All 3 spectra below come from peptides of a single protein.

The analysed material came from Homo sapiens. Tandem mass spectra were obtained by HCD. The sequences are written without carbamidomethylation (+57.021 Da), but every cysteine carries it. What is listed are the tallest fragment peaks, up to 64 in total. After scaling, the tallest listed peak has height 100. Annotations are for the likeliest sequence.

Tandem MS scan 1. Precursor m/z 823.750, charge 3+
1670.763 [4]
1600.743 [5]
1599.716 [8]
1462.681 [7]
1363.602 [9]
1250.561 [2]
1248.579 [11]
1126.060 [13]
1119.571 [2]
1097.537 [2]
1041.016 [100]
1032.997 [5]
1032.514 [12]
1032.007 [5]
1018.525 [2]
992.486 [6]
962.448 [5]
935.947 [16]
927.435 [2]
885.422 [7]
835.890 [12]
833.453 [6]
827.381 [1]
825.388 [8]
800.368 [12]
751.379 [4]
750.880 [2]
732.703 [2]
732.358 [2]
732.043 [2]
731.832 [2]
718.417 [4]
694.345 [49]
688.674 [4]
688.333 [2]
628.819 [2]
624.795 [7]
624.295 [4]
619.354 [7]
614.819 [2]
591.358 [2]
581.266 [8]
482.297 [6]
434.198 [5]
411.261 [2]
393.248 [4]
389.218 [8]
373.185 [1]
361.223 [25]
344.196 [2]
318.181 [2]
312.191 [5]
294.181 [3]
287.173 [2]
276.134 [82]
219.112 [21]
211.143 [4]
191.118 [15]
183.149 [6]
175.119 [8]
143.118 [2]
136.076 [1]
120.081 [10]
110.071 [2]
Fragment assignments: 175.119 is y1, 434.198 is y4, 581.266 is y5, 694.345 is y6, 825.388 is y7, 962.448 is y8, 1248.579 is y11, 624.795 is y11(2+), 1363.602 is y12, 1462.681 is y13, 731.832 is y13(2+), 1599.716 is y14, 800.368 is y14(2+), 1670.763 is y15, 835.890 is y15(2+), 885.422 is y16(2+), 935.947 is y17(2+), 992.486 is y18(2+), 1041.016 is y19(2+), 1097.537 is y20(2+), 732.043 is y20(3+), 1126.060 is y21(2+), 219.112 is b2, 276.134 is b3, 389.218 is b4, 1018.525 is b19(2+), 827.381 is y15-NH3(2+), 927.435 is y17-NH3(2+), 1032.007 is y19-H2O(2+), 1032.514 is y19-NH3(2+), 191.118 is a2, 361.223 is a4, 183.149 is int(LP-CO), 211.143 is int(LP), 294.181 is int(PIT-H2O), 312.191 is int(PIT), 318.181 is int(FGL), 411.261 is int(PITV), 482.297 is int(PITVA), 619.354 is int(PITVAH), 110.071 is Imm-H, 120.081 is Imm-F
Shortlist:
1. AFGLPITVAHVDGQTHMLFGSDR [0.99]

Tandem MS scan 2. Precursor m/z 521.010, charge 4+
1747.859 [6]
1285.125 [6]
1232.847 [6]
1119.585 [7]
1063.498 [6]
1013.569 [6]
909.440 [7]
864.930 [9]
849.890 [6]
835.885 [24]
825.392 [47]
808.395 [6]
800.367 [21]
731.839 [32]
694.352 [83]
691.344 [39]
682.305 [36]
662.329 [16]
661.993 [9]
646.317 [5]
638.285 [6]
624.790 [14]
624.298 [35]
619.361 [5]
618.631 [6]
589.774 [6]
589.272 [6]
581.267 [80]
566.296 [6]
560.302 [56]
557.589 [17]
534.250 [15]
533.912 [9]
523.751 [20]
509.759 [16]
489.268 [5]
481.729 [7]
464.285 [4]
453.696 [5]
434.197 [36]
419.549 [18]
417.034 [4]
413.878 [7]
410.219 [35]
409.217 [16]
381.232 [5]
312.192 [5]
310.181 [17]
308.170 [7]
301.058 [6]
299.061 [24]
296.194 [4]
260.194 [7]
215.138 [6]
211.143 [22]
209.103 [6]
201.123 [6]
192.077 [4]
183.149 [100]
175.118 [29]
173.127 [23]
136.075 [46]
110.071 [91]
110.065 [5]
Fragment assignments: 175.118 is y1, 434.197 is y4, 581.267 is y5, 694.352 is y6, 825.392 is y7, 481.729 is y8(2+), 1063.498 is y9, 624.790 is y11(2+), 682.305 is y12(2+), 731.839 is y13(2+), 800.367 is y14(2+), 533.912 is y14(3+), 835.885 is y15(2+), 557.589 is y15(3+), 624.298 is y17(3+), 661.993 is y18(3+), 211.143 is b2, 312.192 is b3, 619.361 is b6, 310.181 is b6(2+), 1119.585 is b11, 419.549 is b12(3+), 464.285 is b5-H2O, 183.149 is a2, 173.127 is int(TV-CO), 201.123 is int(TV), 209.103 is int(AH), 215.138 is int(IT), 308.170 is int(VAH), 409.217 is int(TVAH), 110.071 is Imm-H, 534.250 is y14(3+)+i, 662.329 is y18(3+)+i
Shortlist:
1. PITVAHVDGQTHMLFGSDR [0.99]

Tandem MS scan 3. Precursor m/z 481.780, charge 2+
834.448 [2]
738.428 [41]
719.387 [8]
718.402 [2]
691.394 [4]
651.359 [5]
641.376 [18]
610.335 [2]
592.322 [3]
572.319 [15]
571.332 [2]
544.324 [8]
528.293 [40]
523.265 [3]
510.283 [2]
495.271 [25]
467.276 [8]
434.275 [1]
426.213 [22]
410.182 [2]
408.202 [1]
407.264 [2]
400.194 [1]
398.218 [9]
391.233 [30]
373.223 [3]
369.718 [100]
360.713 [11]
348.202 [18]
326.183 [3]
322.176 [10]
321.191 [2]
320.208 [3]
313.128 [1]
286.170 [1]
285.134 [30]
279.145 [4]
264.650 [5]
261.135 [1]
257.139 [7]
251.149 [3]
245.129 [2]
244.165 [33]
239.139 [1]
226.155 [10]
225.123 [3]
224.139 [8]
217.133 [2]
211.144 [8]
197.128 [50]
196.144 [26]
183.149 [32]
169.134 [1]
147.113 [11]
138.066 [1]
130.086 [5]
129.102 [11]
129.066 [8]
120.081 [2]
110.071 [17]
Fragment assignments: 147.113 is y1, 244.165 is y2, 391.233 is y3, 528.293 is y4, 264.650 is y4(2+), 641.376 is y5, 321.191 is y5(2+), 738.428 is y6, 369.718 is y6(2+), 225.123 is b2, 322.176 is b3, 572.319 is b5, 719.387 is b6, 129.102 is y1-H2O, 130.086 is y1-NH3, 226.155 is y2-H2O, 373.223 is y3-H2O, 510.283 is y4-H2O, 197.128 is a2, 544.324 is a5, 691.394 is a6, 183.149 is int(IP-CO), 211.144 is int(IP), 217.133 is int(FP-CO), 245.129 is int(FP), 251.149 is int(IH), 257.139 is int(HF-CO), 285.134 is int(HF), 348.202 is int(PIH), 398.218 is int(IHF), 495.271 is int(PIHF), 592.322 is int(PIHFP), 110.071 is Imm-H, 120.081 is Imm-F
Shortlist:
1. (-17.03)-QIPIHFPK [0.90]

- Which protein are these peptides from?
  Glutathione S-transferase kappa 1 (GSTK1, Q9Y2Q3).

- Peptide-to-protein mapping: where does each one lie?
  QIPIHFPK (78-85), AFGLPITVAHVDGQTHMLFGSDR (180-202), PITVAHVDGQTHMLFGSDR (184-202).

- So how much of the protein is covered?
  Coverage: 31 of 226 residues, 14%.